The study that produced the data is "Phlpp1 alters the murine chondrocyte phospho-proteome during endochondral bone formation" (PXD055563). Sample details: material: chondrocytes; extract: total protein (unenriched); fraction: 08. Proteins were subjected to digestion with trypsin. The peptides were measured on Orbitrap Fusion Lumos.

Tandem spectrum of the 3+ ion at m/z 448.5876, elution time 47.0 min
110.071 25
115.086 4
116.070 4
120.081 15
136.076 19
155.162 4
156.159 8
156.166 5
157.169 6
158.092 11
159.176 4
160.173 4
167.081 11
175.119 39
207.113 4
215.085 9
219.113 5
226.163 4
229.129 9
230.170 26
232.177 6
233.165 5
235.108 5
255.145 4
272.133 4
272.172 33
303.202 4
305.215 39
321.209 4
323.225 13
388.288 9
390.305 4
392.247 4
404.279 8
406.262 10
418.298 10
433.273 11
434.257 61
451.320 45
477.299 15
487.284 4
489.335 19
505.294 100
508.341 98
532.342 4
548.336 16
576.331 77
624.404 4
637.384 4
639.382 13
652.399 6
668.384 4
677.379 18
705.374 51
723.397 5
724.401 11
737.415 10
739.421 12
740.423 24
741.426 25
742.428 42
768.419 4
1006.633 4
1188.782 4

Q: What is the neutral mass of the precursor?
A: Evaluating 3 × (m/z − 1.00728) gives 1342.741 Da.

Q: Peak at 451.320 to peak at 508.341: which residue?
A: Difference 57.021, in line with glycine (G) (residue mass 57.021).

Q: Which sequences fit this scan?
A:
* (+304.21)-EAAEMGK(+304.21) - 0.99

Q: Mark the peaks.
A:
- b2, 505.29
- y2, 508.34
- b3, 576.33
- b1, 434.26
- b4, 705.37
- y1, 451.32
- tag ion, 305.22
- a4, 677.38
- a3, 548.34
- a2, 477.30
- y3, 639.38
- a1, 406.26
- y4, 768.42
- b2-H2O, 487.28
- y1 2+, 226.16

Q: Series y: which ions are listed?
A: y1, y2, y3 and y4.